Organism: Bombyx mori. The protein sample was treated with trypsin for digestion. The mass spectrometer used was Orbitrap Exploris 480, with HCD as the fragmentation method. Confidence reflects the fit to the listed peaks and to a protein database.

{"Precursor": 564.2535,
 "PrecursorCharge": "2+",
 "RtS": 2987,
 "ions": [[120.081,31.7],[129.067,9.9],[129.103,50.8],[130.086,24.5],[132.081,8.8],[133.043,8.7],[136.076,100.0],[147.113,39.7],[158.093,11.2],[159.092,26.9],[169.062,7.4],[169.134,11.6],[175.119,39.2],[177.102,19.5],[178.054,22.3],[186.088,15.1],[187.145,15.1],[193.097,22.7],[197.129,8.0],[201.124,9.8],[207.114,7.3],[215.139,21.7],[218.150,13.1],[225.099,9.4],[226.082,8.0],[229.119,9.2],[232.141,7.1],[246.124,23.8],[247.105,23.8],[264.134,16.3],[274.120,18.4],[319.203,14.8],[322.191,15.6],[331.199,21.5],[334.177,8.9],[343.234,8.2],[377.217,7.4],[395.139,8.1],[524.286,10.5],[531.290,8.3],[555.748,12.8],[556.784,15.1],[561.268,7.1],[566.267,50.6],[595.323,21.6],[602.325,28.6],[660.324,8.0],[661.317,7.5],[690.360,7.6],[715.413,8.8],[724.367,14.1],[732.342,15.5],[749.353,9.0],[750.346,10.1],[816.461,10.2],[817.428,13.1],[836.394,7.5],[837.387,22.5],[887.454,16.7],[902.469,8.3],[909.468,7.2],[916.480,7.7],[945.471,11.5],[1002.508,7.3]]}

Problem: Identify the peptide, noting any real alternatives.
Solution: QYSWEDTAK (prob. 99%)

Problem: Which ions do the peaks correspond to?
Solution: y1-H2O+ 129.103; y1-NH3+ 130.086; Y immonium 136.076; y1+ 147.113; W immonium 159.092; y2-NH3+ 201.124; y2+ 218.150; a2+ 264.134; b2-H2O+ 274.120; y3+ 319.203; precursor-NH3++ 555.748; y6+ 749.353; y7+ 836.394

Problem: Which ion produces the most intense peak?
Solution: Peak at m/z 136.076, assigned Y immonium: the immonium ion of tyrosine.

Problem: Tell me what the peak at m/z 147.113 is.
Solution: The signal at m/z 147.113 is annotated y1+: the last residue (K), charge 1+.

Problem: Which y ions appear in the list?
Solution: y1, y2, y3, y6 and y7.